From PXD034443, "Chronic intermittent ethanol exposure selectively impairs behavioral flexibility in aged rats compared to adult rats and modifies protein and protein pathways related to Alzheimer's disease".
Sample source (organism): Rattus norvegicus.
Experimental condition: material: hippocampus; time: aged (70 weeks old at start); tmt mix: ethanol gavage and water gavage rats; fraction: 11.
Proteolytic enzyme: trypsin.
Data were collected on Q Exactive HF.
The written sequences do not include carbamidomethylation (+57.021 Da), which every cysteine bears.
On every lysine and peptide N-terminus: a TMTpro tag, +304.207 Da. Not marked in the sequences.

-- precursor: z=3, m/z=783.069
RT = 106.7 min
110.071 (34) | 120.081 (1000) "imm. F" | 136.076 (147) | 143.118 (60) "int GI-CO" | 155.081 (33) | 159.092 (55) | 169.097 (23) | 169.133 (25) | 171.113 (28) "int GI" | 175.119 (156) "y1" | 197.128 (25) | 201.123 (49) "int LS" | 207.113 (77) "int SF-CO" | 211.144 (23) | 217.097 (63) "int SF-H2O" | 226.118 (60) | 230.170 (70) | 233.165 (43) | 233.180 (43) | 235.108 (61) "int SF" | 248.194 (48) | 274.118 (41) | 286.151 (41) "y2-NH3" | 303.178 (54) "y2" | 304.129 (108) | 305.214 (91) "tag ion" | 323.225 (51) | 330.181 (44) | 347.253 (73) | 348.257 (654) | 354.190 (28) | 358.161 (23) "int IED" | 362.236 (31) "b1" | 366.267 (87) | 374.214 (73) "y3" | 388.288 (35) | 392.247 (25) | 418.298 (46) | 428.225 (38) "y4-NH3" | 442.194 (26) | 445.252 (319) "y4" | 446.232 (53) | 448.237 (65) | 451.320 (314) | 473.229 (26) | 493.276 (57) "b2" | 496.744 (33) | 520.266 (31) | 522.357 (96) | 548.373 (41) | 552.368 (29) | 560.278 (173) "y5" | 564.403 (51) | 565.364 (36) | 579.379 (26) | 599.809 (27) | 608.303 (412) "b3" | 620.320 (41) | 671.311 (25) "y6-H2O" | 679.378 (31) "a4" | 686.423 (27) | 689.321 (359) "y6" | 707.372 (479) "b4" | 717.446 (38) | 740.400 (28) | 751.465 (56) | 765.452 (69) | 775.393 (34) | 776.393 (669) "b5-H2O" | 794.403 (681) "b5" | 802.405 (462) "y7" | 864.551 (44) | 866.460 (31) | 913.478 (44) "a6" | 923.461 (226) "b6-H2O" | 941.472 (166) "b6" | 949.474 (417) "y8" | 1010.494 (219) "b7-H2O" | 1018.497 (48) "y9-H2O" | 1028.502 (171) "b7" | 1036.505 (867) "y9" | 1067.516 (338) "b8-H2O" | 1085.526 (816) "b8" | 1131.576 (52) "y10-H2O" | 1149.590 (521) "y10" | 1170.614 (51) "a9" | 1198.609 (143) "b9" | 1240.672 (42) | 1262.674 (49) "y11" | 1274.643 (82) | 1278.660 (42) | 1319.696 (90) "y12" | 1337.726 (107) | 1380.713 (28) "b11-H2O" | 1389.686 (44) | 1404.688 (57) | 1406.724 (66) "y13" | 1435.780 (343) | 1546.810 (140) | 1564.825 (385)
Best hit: GMDVSFSGILSFIEDAAQR
Certainty: 99%
Chemical formula: C97[13C]7H164N24[15N]2O33S
Calculated monoisotopic mass: 2346.1850 Da
Explained intensity: 70%
Species: Rattus norvegicus
Observed mass: 2346.185 Da